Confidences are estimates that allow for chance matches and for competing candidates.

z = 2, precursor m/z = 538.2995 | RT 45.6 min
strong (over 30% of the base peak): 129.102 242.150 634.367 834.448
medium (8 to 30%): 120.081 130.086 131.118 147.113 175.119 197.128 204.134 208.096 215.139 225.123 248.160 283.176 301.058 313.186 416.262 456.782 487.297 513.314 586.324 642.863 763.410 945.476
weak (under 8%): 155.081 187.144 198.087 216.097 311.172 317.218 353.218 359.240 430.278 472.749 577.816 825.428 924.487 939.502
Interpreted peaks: 120.081 imm F | 175.119 y1 | 225.123 b2-NH3 | 242.150 b2 | 313.186 b3 | 359.240 y3 | 430.278 y4 | 472.749 y9-H2O++ | 487.297 y5 | 634.367 y6 | 763.410 y7 | 834.448 y8 | 945.476 y9-NH3
Proposed peptide: LQAEFGAAIR
Chance of being right: 99%
PTMs: none; Theoretical neutral mass: 1074.5822 Da; Error: +2.1 ppm; Matched intensity: 53%; Bond coverage: 7 of 9; Neutral mass: 1074.584 Da; Residues the ladder does not order: L1-Q2, A8-I9

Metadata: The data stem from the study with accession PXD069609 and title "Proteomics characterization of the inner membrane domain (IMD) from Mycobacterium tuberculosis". The material is from Mycobacterium tuberculosis TBR27. Sample conditions: material: inner membrane domain fraction; medium: Middlebrook 7H9 with OADC. Protein cleavage by trypsin. The instrument in this experiment was Q Exactive.